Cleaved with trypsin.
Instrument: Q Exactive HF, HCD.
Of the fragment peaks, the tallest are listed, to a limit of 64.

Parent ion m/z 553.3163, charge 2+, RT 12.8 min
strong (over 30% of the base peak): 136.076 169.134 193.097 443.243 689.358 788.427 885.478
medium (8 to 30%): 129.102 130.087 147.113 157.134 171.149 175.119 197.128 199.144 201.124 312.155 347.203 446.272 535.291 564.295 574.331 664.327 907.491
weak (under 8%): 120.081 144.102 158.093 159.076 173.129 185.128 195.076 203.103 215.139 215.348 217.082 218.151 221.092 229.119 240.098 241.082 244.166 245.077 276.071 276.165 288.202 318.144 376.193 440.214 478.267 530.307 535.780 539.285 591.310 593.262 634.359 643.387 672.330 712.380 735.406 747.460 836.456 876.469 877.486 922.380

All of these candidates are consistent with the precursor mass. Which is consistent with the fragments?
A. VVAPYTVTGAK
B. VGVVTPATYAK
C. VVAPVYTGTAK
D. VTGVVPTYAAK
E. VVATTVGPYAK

VVATTVGPYAK, option E. Tally of matched b and y ions: 6 for A, 2 for B, 5 for C, 3 for D and 9 for E.

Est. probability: 99%
Fragment matches: 129.102 y1-H2O | 130.087 y1-NH3 | 136.076 imm. Y | 147.113 y1 | 171.149 a2 | 199.144 b2 | 201.124 y2-NH3 | 218.151 y2 | 478.267 y4 | 535.291 y5 | 634.359 y6 | 735.406 y7 | 836.456 y8 | 907.491 y9